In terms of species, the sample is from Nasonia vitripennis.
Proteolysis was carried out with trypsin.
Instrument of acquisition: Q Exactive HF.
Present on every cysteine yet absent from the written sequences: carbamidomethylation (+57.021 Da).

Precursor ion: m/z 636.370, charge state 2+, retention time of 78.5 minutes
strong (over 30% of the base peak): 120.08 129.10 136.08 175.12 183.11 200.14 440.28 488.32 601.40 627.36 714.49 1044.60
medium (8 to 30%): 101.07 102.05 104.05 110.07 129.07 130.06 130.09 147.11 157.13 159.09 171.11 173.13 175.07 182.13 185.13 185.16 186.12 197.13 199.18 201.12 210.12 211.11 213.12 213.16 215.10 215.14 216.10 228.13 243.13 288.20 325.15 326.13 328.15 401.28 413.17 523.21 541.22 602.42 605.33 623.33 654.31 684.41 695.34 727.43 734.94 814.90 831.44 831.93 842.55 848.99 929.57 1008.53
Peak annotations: y1 = 175.12; y2 = 288.20; y3 = 401.28; y4 = 488.32; y5 = 601.40; y6 = 714.49; y7 = 842.55; y8 = 929.57; y9 = 1044.60; b2 = 228.13; b2-H2O = 210.12; b2-NH3 = 211.11; b3-H2O = 325.15; b3-NH3 = 326.13; b4-NH3 = 413.17; b5-NH3 = 541.22; b6-NH3 = 654.31; a1 = 101.07; a2 = 200.14; parent-H2O^2 = 627.36; int LS-CO = 173.13; int LS-H2O = 183.11; int LS = 201.12; int VD = 215.10; int SQ = 216.10
Likeliest peptide: QVDSQILSILR
Certainty: 99%
Molecular formula: C55H98N16O18 | Explained intensity: 50% | Bonds covered: 9 of 10 | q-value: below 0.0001 | Precursor neutral mass: 1270.725 Da